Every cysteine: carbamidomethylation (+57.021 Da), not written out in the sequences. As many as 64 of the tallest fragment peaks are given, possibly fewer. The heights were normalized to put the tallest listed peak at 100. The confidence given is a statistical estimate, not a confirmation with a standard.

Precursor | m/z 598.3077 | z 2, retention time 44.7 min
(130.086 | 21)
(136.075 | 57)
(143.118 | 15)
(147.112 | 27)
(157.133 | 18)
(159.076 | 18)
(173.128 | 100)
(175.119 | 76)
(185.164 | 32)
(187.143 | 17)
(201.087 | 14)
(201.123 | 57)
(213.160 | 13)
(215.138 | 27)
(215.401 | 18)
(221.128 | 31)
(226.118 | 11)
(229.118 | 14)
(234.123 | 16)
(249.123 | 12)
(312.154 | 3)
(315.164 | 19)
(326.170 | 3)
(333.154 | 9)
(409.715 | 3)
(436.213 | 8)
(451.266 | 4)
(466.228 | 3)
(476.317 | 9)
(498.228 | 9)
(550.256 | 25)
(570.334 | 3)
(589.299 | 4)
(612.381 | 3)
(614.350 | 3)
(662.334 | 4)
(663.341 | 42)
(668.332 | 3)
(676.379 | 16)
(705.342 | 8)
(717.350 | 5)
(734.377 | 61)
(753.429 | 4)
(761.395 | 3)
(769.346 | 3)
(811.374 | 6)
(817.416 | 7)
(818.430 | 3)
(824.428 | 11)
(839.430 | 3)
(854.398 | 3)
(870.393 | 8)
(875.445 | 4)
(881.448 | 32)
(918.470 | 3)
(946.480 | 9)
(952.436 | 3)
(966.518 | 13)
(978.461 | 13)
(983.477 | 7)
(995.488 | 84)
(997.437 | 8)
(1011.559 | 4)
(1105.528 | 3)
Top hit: TVNFALNSSSR
Confidence: confident, 99%
PTMs: none; Elemental formula: C50H82N16O18; Calculated mass: 1194.5993 Da; Error: +1.3 ppm; Bonds covered: 7 of 10; Measured neutral mass: 1194.601 Da; Stretches of unproven order: T1-V2
Ion assignments: y1 175.12, y4 436.21, y5 550.26, y6 663.34, y7 734.38, y8 881.45, y9 995.49, b2 201.12, b3 315.16, y7-NH3 717.35, y9-NH3 978.46, a2 173.13, precursor-H2O^2+ 589.30, int. NFA 333.15

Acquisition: Conditions of this sample: organism: Homo sapiens (ancient); material: dental calculus; extract: demineralized, SP3 protein extraction. Peptides were produced with trypsin as the protease. MS/MS acquired on Q Exactive.